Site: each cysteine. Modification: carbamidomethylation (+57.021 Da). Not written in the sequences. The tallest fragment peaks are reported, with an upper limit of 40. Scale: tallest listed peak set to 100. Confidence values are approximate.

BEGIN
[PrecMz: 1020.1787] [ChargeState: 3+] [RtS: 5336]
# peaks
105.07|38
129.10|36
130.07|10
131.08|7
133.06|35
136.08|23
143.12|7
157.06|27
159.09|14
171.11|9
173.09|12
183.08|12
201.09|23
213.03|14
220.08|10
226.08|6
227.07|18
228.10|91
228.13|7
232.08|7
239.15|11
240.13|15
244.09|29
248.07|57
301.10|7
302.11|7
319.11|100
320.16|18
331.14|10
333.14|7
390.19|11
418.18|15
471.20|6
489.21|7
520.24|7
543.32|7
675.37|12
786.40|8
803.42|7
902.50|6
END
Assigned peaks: {"y1 +N": 133.06, "y3 +AE": 333.14, "y6 +KTI": 675.37, "y7 +Q": 803.42, "y8 +V": 902.50, "b2 +SC": 248.07, "b3 +A": 319.11, "b4 +V": 418.18, "b5 +A": 489.21, "y2-H2O": 244.09, "y7-NH3": 786.40, "b3-H2O": 301.10, "b5-H2O": 471.20, "a2": 220.08, "int. AV-CO": 143.12, "int. AV": 171.11, "int. AE-CO": 173.09, "int. AE-H2O": 183.08, "int. AE": 201.09, "int. CA": 232.08, "int. DW": 302.11, "int. YGV": 320.16, "int. CAV": 331.14, "immonium Y": 136.08, "immonium W": 159.09}
ID: SCAVAEYGVYVKVTSIQDWVQKTIAEN
Chance of being right: 0.90
Runners-up: none found
Modified residues: only the fixed ones | Molecular formula: C136H212N34O44S | Matched intensity: 60% | Cleavages seen: 9 of 26 | Source protein: Haptoglobin (HP, P00738) | Location: 380-406 | Neutral mass: 3057.514 Da | Residues the ladder does not order: S1-C2, E6-W19, K22-I24, A25-E26

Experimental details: In terms of species, the sample is from Homo sapiens. The sample: material: PBMC supernatant (secretome). Fragmentation: HCD.